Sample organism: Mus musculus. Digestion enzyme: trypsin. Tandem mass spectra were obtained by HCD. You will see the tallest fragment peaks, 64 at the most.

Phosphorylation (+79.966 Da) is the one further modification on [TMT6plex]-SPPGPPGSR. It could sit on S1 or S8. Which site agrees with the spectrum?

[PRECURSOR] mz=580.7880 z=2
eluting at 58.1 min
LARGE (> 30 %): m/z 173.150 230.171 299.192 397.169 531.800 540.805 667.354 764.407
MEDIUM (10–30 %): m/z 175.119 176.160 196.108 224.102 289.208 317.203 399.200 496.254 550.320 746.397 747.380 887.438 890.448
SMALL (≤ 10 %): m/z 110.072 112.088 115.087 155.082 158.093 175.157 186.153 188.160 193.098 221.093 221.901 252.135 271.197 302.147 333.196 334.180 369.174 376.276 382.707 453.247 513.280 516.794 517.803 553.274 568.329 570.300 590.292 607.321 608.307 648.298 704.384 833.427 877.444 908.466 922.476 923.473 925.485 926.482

When tested against b1 at 397.169, y7 at 667.354 and y8 at 764.407, the placement at S1 holds and the placement at S8 does not. The site turns out to be S1: [TMT6plex]-S[Phospho]PPGPPGSR.

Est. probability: 99%
Assignments:
immonium R-NH3: 112.088
y1-NH3: 158.093
y1: 175.119
intact tag: 230.171
PPG internal: 252.135
y3-NH3: 302.147
y7(2+): 334.180
a1: 369.174
y8(2+): 382.707
b1: 397.169
y4-NH3: 399.200
y5-NH3: 496.254
y5: 513.280
precursor-H3PO4(2+): 531.800
b4-H3PO4: 550.320
y6-NH3: 553.274
y6: 570.300
b4: 648.298
y7: 667.354
y8-H2O: 746.397
y8-NH3: 747.380
y8: 764.407